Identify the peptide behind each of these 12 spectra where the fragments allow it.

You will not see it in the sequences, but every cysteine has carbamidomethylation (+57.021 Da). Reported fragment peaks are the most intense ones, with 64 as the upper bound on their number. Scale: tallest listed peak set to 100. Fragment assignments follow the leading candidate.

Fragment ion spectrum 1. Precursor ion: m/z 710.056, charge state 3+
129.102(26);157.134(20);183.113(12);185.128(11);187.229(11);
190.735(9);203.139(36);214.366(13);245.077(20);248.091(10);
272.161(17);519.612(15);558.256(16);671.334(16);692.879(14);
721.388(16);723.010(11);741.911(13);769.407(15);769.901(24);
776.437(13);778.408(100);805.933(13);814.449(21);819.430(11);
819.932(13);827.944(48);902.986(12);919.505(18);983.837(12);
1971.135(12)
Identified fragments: b15++ 778.408; b16++ 827.944; y2 203.139; b15-NH3++ 769.901; b2 245.077; int(LSA) 272.161; b14++ 721.388; b5 558.256; b6 671.334; b15-H2O++ 769.407; b13++ 692.879; b16-NH3++ isotope 819.932; b16-NH3++ 819.430; y2-H2O 185.128
First choice: DEAKNINKSLSALGNVISALA, highly likely
Mods: none
Protein match: Kinesin-like protein (LOC113504608, A0A7E5WR31)

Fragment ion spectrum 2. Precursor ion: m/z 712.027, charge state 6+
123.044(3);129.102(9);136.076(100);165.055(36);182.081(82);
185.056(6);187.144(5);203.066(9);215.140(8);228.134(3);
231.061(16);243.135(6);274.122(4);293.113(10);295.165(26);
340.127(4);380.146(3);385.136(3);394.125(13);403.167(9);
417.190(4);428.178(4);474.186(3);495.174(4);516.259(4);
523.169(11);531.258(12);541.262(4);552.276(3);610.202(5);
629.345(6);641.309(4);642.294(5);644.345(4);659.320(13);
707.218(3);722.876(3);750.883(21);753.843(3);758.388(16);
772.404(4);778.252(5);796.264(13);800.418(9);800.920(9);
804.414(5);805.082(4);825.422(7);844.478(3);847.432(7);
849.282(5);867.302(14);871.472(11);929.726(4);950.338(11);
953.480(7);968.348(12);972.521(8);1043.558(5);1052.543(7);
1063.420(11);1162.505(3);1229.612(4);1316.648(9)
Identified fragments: imm(Y) 136.076; y1 182.081; y2 295.165; y11++ 750.883; y6 871.472; int(YE) 293.113; y12++ isotope 800.920; b2 203.066; y12++ 800.418; int(LE-CO) 215.140; b23+++ 847.432; b2-H2O 185.056; int(LE) 243.135; b22+++ 804.414; b3 340.127; b5 552.276; int(QV) 228.134
First choice: DSHIVALEGEFIKSTARANELEEQVGTWREKYERLY, highly likely
Mods: none
Protein match: Bromodomain-containing protein DDB_G0270170-like isoform X1 (LOC113495553, A0A7E5VPM1)

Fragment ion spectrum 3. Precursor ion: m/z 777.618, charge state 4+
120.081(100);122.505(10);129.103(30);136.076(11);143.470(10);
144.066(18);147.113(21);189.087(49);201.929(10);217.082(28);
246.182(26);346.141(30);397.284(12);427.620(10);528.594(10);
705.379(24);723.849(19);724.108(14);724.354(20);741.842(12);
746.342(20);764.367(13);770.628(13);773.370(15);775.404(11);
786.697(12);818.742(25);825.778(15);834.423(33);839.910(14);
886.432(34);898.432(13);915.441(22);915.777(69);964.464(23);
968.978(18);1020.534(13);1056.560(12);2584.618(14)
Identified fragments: imm(F) 120.081; y26+++ isotope 915.777; a2 189.087; y25+++ 886.432; y8 834.423; y1-H2O 129.103; b3-H2O 346.141; b2 217.082; y2 246.182; y7 705.379; y27+++ 964.464; y26+++ 915.441; y1 147.113; y14-NH3++ isotope 724.354; y14-NH3++ 723.849; p-NH3++++ 773.370; y16++ 839.910
First choice: DTFSGFGHSVHEKSQEAKDSVESTAAEVK, highly likely
Mods: none
Protein match: Ankyrin-1-like isoform X1 (LOC113497879, A0A7E5VYS0)

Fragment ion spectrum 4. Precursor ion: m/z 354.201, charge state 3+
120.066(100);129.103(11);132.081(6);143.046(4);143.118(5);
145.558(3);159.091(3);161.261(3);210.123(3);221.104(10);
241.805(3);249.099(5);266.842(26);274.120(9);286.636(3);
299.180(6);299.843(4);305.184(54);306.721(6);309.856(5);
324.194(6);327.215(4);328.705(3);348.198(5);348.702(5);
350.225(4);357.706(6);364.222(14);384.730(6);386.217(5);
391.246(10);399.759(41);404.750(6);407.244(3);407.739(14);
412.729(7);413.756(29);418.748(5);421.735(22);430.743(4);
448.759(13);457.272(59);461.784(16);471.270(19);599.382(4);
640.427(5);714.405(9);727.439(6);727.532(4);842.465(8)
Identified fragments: y1 120.066; b7++ 421.735; b8++ 471.270; a2 274.120; b5 714.405; b7 842.465; b7-H2O++ 412.729; b5++ 357.706; b5-H2O++ 348.702; b6++ 386.217; p-H2O+++ 348.198; int(WRKK) 599.382; imm(W) 159.091
First choice: DWRKKGAVT, highly likely
Mods: none
Protein match: Cathepsin L-like (LOC113506377, A0A7E5WWZ6)

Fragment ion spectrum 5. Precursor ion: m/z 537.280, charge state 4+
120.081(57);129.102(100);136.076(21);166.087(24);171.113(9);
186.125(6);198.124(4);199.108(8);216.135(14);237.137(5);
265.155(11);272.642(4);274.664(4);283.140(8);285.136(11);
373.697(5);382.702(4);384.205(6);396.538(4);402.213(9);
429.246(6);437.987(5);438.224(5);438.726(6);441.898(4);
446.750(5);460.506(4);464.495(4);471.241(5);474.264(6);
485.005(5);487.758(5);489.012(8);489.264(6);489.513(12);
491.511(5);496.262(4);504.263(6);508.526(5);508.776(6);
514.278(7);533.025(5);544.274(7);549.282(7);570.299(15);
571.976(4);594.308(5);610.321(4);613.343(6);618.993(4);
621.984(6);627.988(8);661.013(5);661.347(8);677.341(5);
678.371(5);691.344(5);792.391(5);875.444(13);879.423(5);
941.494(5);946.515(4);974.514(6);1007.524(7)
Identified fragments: imm(F) 120.081; y1 166.087; imm(Y) 136.076; y9++ 570.299; y2 265.155; y3 402.213; b3-H2O 283.140; b17+++ isotope 661.347; b16+++ 627.988; y4 549.282; int(TKFH) 514.278; b9 1007.524; b5 544.274; b9++ 504.263; y3-H2O 384.205; y17++++ isotope 508.776; b4 429.246; b8 879.423; b6 691.344; b17+++ 661.013; b11-H2O++ 594.308; b7 792.391; y17++++ 508.526; y7 941.494; p-NH3++++ 533.025; b5++ 272.642
First choice: DGKKDFTSKPTYTKFHVF, almost certain
Mods: none
Protein match: 28S ribosomal protein S17, mitochondrial (LOC113504861, A0A7E5WQV5)

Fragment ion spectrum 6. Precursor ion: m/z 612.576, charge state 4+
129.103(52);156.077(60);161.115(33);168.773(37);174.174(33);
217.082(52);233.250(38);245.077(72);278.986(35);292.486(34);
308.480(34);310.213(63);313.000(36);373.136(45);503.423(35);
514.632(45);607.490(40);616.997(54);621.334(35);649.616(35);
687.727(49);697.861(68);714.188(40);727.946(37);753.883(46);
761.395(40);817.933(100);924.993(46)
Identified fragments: y13++ 817.933; b2 245.077; y1 156.077; y15+++ 616.997; a2 217.082; y15++ 924.993; b3 373.136; y12++ 761.395
First choice: DEQLLTILQNTHQRLLSKCH, highly likely
Mods: only the fixed ones
Protein match: WASH complex subunit 2 isoform X1 (LOC113502322, A0A7E5WHK9)

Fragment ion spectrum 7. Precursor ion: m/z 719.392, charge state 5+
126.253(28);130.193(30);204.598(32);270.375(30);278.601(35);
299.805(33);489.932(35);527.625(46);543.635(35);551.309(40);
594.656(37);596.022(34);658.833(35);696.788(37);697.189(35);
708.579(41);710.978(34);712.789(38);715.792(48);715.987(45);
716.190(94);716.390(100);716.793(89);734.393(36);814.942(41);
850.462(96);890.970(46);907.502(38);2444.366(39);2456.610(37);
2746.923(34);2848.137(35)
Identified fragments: p-NH3^5 2nd isotope 716.390; y15++ 850.462; p-NH3^5 isotope 716.190; p-H2O^5 715.792; b13+++ 527.625; b15++ 890.970; p-NH3^5 715.987; y14++ 814.942; b14+++ 551.309; b12++ 734.393; y14+++ 543.635; b12+++ 489.932; y11++ 658.833
First choice: DGERRRKQAELQLAELAAKLQDVDRTRAEVQ, about even

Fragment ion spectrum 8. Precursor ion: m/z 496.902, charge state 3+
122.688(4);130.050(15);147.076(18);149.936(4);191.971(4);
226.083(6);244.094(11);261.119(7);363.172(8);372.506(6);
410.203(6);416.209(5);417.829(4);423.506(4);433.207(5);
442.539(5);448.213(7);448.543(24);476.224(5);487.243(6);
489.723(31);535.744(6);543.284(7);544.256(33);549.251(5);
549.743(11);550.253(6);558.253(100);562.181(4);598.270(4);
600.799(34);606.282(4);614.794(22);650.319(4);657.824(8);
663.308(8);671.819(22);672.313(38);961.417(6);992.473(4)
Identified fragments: b9++ 558.253; b8++ 489.723; b10++ 614.794; b11++ 671.819; y1 147.076; y1-NH3 130.050; y2-NH3 244.094; b9-NH3++ 549.743; b11-NH3++ 663.308; y2 261.119; b8-NH3 961.417; b9-H2O++ 549.251; b10-NH3++ 606.282
First choice: DSYRNRGEHINQ, highly likely
Mods: none

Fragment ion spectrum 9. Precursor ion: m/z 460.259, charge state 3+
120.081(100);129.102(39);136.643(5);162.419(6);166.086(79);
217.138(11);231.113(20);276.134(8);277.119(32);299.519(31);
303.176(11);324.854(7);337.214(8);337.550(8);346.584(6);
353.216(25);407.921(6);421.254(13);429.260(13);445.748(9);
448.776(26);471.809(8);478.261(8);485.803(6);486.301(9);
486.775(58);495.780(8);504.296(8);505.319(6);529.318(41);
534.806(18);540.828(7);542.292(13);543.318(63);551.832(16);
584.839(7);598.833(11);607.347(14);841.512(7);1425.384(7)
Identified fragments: imm(F) 120.081; y1 166.086; b9++ 543.318; b8++ 486.775; y2-NH3 277.119; b9-NH3++ 534.806; b10++ 607.347; b7++ 421.254; b10-NH3++ 598.833; y2-H2O 276.134; b8-NH3++ 478.261
First choice: DKKRKGQMIQF, highly likely
Mods: none
Protein match: 60S ribosomal protein L44 (LOC113497181, A0A7E5VVU2)

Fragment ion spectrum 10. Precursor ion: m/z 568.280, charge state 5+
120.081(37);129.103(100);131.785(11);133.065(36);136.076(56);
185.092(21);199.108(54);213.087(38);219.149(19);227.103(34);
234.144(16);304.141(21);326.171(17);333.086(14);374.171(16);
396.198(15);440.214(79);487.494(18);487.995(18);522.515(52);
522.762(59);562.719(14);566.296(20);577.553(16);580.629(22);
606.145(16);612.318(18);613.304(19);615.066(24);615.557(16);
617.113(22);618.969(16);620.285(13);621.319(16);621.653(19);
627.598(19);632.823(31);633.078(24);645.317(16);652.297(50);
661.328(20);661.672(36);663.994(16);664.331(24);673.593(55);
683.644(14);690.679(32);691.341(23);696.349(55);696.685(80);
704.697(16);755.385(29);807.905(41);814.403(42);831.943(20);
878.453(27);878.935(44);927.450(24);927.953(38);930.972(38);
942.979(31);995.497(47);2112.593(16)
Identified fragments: y17+++ isotope 696.685; b4 440.214; imm(Y) 136.076; y17+++ 696.349; b6 652.297; y16++ 995.497; y13++ 807.905; y15++ 930.972; b2 213.087; imm(F) 120.081; y16+++ isotope 664.331; a2 185.092; b3 326.171; y16+++ 663.994; y2 234.144; int(PEF) 374.171
First choice: DPLNPDVPEFVPLARRHEEYNDKS, highly likely
Mods: none
Protein match: La-related protein 1-like (LOC113508673, A0A7E5X2W4)

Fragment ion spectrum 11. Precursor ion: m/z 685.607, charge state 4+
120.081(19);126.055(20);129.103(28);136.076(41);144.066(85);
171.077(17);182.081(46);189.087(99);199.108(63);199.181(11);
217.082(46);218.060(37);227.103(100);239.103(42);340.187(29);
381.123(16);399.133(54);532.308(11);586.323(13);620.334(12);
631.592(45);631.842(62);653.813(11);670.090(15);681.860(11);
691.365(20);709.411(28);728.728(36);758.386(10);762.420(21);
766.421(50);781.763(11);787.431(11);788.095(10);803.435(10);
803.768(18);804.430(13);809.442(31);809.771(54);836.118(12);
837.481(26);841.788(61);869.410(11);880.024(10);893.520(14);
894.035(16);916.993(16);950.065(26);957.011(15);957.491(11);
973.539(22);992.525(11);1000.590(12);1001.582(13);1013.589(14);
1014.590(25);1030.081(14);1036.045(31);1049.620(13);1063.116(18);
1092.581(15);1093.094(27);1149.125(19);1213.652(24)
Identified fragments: a2 189.087; y21++++ isotope 631.842; y21+++ 841.788; y3 399.133; y20+++ isotope 809.771; y19+++ 766.421; b2 217.082; y1 182.081; y21++++ 631.592; y2 239.103; imm(Y) 136.076; y18+++ 728.728; y20+++ 809.442; y17++ 1036.045; int(PEL) 340.187; y20++ 1213.652; imm(F) 120.081; y19++ 1149.125; y3-H2O 381.123; y15++ 957.011; y18++ 1092.581; y16++ 992.525
First choice: DTPELLSAHLLRHRQAKQFVCGY, highly likely
Mods: only the fixed ones
Protein match: GDNF-inducible zinc finger protein 1-like (LOC113495557, A0A7E5VP96)

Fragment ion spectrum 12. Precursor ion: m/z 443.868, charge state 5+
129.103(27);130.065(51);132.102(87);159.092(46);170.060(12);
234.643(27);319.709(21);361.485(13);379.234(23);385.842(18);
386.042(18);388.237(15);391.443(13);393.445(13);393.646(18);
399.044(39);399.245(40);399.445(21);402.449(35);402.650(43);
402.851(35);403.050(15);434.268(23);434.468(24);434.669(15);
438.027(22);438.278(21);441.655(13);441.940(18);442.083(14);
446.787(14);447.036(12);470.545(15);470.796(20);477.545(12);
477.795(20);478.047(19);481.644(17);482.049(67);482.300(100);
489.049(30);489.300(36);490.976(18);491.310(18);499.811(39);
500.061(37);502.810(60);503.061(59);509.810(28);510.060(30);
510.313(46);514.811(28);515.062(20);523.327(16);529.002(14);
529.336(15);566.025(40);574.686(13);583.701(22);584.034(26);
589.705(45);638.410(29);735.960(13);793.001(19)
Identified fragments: y1 132.102; imm(W) 159.092; b5 510.313; b16+++ 589.705; b15+++ 566.025; b6 638.410; b7-H2O++ 379.234; b6++ 319.709; int(PKKH) 491.310; b13+++ 490.976; b14+++ 523.327; b7++ 388.237; b13++ 735.960
First choice: ARGPKKHLKRLNAPKAWML, highly likely
Mods: none
Protein match: 40S ribosomal protein S4 (LOC113495374, A0A7E5VNH5)

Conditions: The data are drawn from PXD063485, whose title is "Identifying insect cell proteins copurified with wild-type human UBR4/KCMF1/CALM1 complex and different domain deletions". Biological source: Trichoplusia ni. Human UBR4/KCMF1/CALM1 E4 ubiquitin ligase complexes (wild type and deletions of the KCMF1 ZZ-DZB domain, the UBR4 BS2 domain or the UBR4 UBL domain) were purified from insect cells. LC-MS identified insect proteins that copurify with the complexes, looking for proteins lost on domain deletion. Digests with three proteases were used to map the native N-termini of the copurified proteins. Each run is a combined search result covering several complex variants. Conditions of this sample: strain: High Five cells; material: purified recombinant human UBR4/KCMF1/CALM1 complex with copurified insect proteins; extract: HisTrap affinity and size-exclusion purification. The proteins had been digested by Asp-N. Acquisition: HCD on Orbitrap Exploris 480.